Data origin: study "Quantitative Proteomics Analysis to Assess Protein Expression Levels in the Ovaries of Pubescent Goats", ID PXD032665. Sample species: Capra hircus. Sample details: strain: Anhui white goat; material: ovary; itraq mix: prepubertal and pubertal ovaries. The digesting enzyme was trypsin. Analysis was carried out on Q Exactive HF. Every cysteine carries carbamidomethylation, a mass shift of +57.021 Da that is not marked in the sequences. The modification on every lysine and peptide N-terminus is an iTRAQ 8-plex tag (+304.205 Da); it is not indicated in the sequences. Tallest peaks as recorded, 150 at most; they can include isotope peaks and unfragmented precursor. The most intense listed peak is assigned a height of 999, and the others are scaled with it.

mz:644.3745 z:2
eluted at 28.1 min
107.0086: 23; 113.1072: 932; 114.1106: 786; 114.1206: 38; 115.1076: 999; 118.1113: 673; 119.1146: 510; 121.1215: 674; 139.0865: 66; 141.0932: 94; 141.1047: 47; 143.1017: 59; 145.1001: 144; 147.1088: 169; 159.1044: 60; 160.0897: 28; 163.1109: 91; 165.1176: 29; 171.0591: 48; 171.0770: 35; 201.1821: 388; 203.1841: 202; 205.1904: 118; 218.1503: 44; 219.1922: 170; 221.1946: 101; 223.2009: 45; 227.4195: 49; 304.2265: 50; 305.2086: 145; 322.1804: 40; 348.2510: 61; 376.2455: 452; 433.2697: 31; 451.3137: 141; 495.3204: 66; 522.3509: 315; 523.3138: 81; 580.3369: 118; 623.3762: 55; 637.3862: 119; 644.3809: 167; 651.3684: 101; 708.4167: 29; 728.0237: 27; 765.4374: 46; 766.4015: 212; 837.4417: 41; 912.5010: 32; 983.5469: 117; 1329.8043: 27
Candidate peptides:
1. AFGAN[Deamidated]AK: confident
Formula: C44[13C]14H94N14[15N]2O16 | Calculated mass: 1286.7444 Da | Precursor mass error: -7.7 ppm | Share of listed intensity explained: 73% | Cleavages seen: 6 of 6 | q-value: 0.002 | Taxon: Capra hircus | Measured neutral mass: 1286.734 Da
Fragment assignments:
m/z 113.1072: reporter ion
m/z 114.1106: reporter ion
m/z 114.1206: reporter ion
m/z 115.1076: reporter ion
m/z 118.1113: reporter ion
m/z 119.1146: reporter ion
m/z 121.1215: reporter ion
m/z 305.2086: whole tag
m/z 348.2510: a1
m/z 376.2455: b1
m/z 451.3137: y1
m/z 495.3204: a2
m/z 522.3509: y2
m/z 523.3138: b2
m/z 580.3369: b3
m/z 623.3762: a4
m/z 637.3862: y3
m/z 651.3684: b4
m/z 708.4167: y4
m/z 765.4374: y5
m/z 766.4015: b5
m/z 837.4417: b6
m/z 912.5010: y6